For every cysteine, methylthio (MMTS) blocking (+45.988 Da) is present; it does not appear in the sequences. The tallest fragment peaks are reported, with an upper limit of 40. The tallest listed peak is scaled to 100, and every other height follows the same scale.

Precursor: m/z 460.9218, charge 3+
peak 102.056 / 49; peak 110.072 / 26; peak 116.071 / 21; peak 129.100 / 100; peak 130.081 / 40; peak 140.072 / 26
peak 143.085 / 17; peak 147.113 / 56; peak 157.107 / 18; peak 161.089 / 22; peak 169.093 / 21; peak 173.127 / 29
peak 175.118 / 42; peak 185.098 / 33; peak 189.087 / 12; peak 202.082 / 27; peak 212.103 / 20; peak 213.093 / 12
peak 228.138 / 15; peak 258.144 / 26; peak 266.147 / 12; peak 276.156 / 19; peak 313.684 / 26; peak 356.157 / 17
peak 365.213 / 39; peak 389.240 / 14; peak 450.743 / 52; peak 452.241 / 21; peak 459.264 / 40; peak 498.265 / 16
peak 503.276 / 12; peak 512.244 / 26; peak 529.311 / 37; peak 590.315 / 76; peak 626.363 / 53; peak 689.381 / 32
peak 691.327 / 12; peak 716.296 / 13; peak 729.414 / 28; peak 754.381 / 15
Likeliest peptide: KSPALEEPPERK
Probability: 90%
Formula: C60H101N17O20; Theoretical neutral mass: 1379.7409 Da; Precursor error: +1.9 ppm; Share of listed intensity explained: 19%; Bond coverage: 3 of 11; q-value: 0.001; Protein's organism: Gallus gallus; Observed mass: 1379.744 Da; Order not shown by the fragments: K1-E6, E7-P8, P9-R11
Fragment annotation: 102.06 Imm-E; 147.11 y1; 313.68 b6++; 529.31 y4; 626.36 b6

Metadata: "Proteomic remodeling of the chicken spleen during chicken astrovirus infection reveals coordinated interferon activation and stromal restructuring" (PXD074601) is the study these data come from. Taxon: Gallus gallus. Sample conditions: strain: specific-pathogen-free White Leghorn; material: spleen; time: 4 days post-infection. Peptides were produced with trypsin as the protease. Measured on Q Exactive.